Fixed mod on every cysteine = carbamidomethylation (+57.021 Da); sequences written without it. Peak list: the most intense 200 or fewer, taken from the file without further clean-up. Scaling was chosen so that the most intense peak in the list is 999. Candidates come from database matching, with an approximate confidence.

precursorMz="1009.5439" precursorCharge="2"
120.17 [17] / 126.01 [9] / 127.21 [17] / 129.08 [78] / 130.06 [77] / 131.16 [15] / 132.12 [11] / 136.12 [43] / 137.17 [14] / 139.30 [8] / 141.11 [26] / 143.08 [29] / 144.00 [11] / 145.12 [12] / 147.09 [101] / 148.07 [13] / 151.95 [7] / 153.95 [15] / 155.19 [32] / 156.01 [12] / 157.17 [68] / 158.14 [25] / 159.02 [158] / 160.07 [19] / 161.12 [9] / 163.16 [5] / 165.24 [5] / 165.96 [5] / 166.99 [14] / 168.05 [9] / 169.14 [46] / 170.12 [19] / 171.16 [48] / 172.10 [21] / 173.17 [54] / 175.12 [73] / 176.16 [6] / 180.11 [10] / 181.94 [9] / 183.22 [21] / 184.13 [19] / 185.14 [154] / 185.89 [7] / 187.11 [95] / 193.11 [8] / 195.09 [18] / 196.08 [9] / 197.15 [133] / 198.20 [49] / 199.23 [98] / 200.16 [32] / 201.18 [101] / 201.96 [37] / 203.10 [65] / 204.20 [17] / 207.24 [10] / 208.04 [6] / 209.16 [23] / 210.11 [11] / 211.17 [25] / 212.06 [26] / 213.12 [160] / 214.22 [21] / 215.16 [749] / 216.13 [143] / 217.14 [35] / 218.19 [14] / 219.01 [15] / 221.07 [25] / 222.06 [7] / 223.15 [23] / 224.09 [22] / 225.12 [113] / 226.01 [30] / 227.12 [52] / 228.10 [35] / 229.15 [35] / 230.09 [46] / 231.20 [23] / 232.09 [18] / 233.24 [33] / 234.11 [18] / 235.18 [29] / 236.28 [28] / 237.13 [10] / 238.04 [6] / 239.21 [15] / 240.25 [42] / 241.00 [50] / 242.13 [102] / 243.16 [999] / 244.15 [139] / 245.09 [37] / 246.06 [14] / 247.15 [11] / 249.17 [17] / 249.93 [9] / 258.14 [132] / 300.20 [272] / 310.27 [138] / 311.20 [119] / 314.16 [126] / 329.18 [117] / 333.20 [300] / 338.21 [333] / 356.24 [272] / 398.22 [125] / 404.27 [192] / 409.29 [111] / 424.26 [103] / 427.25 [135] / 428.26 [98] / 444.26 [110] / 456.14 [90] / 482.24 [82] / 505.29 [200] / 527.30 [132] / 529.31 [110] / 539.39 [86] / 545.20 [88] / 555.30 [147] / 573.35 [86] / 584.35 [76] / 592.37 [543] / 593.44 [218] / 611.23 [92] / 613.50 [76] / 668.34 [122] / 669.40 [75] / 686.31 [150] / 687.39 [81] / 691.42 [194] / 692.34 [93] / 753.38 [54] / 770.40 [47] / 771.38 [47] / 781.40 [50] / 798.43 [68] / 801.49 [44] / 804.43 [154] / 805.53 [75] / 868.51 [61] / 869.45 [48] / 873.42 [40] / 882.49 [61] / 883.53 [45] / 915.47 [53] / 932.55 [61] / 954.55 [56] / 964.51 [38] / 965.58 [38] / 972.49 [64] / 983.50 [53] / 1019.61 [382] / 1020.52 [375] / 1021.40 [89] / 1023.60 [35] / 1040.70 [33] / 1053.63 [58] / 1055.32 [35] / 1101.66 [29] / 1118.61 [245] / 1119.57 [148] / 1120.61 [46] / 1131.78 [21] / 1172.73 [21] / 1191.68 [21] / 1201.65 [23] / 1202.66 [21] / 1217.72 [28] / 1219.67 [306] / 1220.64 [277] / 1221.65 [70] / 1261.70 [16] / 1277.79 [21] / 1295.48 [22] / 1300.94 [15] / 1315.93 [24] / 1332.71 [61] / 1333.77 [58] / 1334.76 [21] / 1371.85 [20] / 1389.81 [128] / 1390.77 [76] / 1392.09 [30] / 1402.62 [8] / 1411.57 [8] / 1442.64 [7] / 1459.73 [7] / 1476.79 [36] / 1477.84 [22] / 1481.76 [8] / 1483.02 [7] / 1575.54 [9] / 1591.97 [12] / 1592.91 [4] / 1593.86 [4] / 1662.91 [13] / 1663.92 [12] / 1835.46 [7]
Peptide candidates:
1) ELIADSGLTVSQLVSTAWK (99%)
Monoisotopic mass: 2017.0732 Da | Mass error: +0.0 ppm | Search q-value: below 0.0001 | From protein: Catalase-peroxidase 1 (katG1, A0R609) | Residues: 465-483 | Protein's organism: Mycolicibacterium smegmatis | Stretches of unproven order: E1-L2
Peak labels: 243.16 b2, 215.16 a2, 592.37 y5, 1019.61 y9, 338.21 b3-H2O, 1219.67 y11, 333.20 y2, 1220.64 y11 M+1, 356.24 b3, 1118.61 y10, 593.44 y5 M+1, 505.29 y4, 691.42 y6, 404.27 y3, 159.02 imm(W), 804.43 y7, 686.31 b7, 1119.57 y10 M+1, 427.25 b4, 1389.81 y13, 668.34 b7-H2O, 225.12 b2-H2O, 409.29 b4-H2O, 147.09 y1, 692.34 y6 M+1, 611.23 b6-H2O, 687.39 b7 M+1, 129.08 y1-H2O, 1390.77 y13 M+1, 805.53 y7 M+1, 882.49 b9-H2O, 932.55 y8, 1332.71 y12, 1333.77 y12 M+1, 915.47 y8-NH3, 781.40 b8-H2O, 1476.79 y14, 1101.66 y10-NH3, 1201.65 y11-H2O, 1477.84 y14 M+1, 1371.85 y13-H2O

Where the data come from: Sample: Mycolicibacterium smegmatis. Experimental condition: material: whole cells; medium: Middlebrook 7H9; time: mid-exponential phase (OD600 0.8); genotype: nagA deletion mutant. Digestion protease: trypsin. Spectrometer: Orbitrap Fusion. Expect fragment mass errors of up to 0.5 m/z.